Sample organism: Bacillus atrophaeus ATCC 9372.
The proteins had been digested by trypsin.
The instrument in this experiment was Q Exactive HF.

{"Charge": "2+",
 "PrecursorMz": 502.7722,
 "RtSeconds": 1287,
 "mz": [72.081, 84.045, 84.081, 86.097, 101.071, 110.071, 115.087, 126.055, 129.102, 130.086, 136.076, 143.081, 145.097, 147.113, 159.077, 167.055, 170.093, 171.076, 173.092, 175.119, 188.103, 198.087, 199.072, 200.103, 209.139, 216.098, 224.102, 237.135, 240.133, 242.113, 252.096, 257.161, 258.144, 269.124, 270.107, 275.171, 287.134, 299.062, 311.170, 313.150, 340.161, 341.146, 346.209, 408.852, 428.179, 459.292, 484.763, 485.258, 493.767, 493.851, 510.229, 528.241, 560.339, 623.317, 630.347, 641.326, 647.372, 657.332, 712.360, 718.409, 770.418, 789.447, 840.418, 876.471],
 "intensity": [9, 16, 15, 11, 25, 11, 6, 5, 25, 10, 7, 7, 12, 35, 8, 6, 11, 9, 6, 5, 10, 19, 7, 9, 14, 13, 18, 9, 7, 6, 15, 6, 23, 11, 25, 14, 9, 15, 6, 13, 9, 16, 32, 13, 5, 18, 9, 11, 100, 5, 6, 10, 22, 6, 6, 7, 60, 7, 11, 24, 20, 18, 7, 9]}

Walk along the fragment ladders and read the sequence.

With m/z 502.7722 and charge 2+, the precursor has a neutral mass of 1003.530 Da.

y ions in order from the C-terminus, measured from water plus a proton (19.018):
y1 147.113: +128.095 = K
y2 275.171: +128.058 = Q
y3 346.209: +71.038 = A
y4 459.292: +113.083 = L/I
y5 560.339: +101.047 = T
y6 647.372: +87.033 = S
y7 718.409: +71.037 = A
y8 789.447: +71.038 = A
y9 876.471: +87.024 = S
What is left from the last y ion to MH+: 128.07 = Q

b ladder as read from the N-terminus, with a proton (1.007) as the base:
b2 216.098: +215.091 = a gap consistent with N + T, or Q + S
b3 287.134: +71.036 = A

The peptide comes out as QSAASTIAQK, calculated mass 1003.530 Da. Telling L from I takes more than these masses.

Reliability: firm
Peak annotations:
- imm. Q-NH3, 84.045
- imm. K-NH3, 84.081
- imm. L/I, 86.097
- a1, 101.071
- int AA-CO, 115.087
- y1-H2O, 129.102
- y1-NH3, 130.086
- int AA, 143.081
- y1, 147.113
- int SA, 159.077
- a2, 188.103
- b2-H2O, 198.087
- b2-NH3, 199.072
- int AQ, 200.103
- b2, 216.098
- y2-H2O, 257.161
- y2-NH3, 258.144
- b3-H2O, 269.124
- b3-NH3, 270.107
- y2, 275.171
- b3, 287.134
- b4-H2O, 340.161
- b4-NH3, 341.146
- y3, 346.209
- b5-NH3, 428.179
- y4, 459.292
- prec-H2O++, 493.767
- b6-H2O, 528.241
- y5, 560.339
- y6-NH3, 630.347
- b7-H2O, 641.326
- y6, 647.372
- b8-H2O, 712.360
- y7, 718.409
- y8, 789.447
- b9-H2O, 840.418
- y9, 876.471